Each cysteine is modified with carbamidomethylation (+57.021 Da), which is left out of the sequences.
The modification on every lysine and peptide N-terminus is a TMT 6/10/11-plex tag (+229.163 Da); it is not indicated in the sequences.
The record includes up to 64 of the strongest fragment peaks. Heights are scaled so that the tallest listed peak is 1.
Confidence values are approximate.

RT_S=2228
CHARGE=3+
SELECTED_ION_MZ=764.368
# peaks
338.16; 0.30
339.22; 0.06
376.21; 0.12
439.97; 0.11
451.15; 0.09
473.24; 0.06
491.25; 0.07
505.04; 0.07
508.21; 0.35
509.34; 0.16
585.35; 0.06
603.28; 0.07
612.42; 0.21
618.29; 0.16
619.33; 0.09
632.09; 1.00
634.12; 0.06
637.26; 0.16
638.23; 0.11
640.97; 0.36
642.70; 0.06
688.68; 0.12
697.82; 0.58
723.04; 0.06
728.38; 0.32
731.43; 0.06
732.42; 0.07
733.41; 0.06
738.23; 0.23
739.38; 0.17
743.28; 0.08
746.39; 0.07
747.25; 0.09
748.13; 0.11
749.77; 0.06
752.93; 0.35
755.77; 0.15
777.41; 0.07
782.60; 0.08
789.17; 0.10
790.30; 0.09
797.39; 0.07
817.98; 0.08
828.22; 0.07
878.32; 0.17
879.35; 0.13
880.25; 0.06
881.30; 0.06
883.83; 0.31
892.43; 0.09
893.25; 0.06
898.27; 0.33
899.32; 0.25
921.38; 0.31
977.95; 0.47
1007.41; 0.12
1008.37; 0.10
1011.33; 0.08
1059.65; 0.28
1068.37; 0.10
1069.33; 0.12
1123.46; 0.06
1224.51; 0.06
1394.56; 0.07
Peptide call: CVEFIEDTGLCTEGLYR
Assignment confidence: very high
Other possibilities: -
PTMs: only the fixed ones | Chemical formula: C96[13C]4H156N23[15N]O33S2 | Calculated monoisotopic mass: 2290.0813 Da | Matched intensity: 58% | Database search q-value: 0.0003 | Source protein: Rho GTPase-activating protein 5 (ARHGAP5, Q13017) | Species: Homo sapiens | Observed mass: 2290.082 Da | Order not fixed by the main ion series: C1-E3, F4-I5, Y16-R17
Peak annotations:
m/z 338.16: y2
m/z 451.15: y3
m/z 491.25: y4-NH3
m/z 508.21: y4
m/z 509.34: y4 isotope
m/z 585.35: y10 2+
m/z 603.28: b8-H2O 2+
m/z 612.42: b8 2+
m/z 618.29: b3
m/z 619.33: b3 isotope
m/z 632.09: b9-H2O 2+
m/z 637.26: y5
m/z 640.97: b9 2+
m/z 642.70: y11 2+
m/z 697.82: b10 2+
m/z 738.23: y6
m/z 747.25: b4-H2O
m/z 777.41: b11 2+
m/z 878.32: b5
m/z 881.30: y7-NH3
m/z 892.43: b13 2+
m/z 898.27: y7
m/z 921.38: b14 2+
m/z 977.95: b15 2+
m/z 1007.41: b6
m/z 1011.33: y8
m/z 1068.37: y9

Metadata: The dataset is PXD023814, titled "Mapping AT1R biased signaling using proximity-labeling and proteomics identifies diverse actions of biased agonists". The analysed material came from Homo sapiens. Sample conditions: material: cells (streptavidin-enriched proximity-labeled proteins); genotype: doxycycline-inducible AT1R-APEX overexpression; extract: biotin-streptavidin enrichment; method: TMT multiplexed labeling, Orbitrap. Digestion enzyme: trypsin. Peptide fragmentation: CID. The fragment scans are low resolution (about ±0.5 m/z).